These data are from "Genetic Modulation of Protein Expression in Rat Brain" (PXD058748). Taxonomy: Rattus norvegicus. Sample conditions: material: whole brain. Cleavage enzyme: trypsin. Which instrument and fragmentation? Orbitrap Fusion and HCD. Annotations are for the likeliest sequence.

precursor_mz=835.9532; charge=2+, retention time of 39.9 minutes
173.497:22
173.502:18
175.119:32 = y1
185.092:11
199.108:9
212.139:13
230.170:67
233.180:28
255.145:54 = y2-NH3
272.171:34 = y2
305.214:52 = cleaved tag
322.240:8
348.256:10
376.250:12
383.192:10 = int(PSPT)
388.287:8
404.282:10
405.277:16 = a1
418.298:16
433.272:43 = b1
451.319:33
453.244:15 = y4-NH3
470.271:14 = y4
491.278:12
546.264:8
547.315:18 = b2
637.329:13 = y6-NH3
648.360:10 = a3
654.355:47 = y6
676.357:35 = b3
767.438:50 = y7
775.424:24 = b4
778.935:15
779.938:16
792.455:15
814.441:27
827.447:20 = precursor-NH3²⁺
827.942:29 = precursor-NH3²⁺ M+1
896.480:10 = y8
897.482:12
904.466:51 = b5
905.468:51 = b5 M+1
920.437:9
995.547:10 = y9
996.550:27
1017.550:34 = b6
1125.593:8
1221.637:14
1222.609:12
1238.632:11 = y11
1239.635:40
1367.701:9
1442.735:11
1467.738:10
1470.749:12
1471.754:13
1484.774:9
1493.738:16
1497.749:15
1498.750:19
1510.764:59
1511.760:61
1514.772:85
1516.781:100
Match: (+304.21)-QNEVEIPSPTPR
Assignment confidence: 99%
Modifications: a TMTpro tag on the N-terminus
Error: -2.5 ppm
Explained intensity: 43%
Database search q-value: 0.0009
Protein: 3',5'-cyclic-AMP phosphodiesterase 4A (Pde4a, P54748)